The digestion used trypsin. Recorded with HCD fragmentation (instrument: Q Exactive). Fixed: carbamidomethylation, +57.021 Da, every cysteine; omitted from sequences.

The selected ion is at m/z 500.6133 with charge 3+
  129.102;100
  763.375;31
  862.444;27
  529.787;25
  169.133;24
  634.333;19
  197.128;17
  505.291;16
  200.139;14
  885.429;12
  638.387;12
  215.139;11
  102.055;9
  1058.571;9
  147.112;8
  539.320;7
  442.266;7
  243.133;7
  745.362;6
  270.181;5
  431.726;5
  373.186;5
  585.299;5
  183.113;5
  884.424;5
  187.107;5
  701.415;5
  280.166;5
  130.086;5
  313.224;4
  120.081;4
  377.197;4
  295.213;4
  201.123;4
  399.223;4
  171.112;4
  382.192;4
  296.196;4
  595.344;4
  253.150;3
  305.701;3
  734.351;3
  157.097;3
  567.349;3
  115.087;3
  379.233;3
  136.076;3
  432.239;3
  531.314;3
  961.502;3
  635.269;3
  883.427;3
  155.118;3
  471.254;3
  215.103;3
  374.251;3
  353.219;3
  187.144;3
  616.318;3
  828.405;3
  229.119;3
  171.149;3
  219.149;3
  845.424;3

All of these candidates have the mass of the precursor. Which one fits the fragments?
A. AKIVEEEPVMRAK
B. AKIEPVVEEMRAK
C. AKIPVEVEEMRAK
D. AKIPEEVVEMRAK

(B)
b and y ions matched: 7 for A, 16 for B, 12 for C and 9 for D.

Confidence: 99%
Peak labels: 102.06: imm(E) | 129.10: y1-18 | 130.09: y1-17 | 147.11: y1 | 169.13: int PV-28 | 183.11: b2-17 | 197.13: int PV | 200.14: b2 | 201.12: y2-17 | 215.14: int IE-28 | 229.12: int VE | 243.13: int IE | 253.15: y4^2 | 295.21: b3-18 | 296.20: b3-17 | 313.22: b3 | 373.19: y6-18^2 | 374.25: y3 | 382.19: y6^2 | 431.73: y7^2 | 442.27: b4 | 505.29: y4 | 529.79: y9^2 | 539.32: b5 | 585.30: y10-18^2 | 616.32: y5-18 | 634.33: y5 | 638.39: b6 | 745.36: y6-18 | 763.38: y6 | 845.42: y7-17 | 862.44: y7 | 1058.57: y9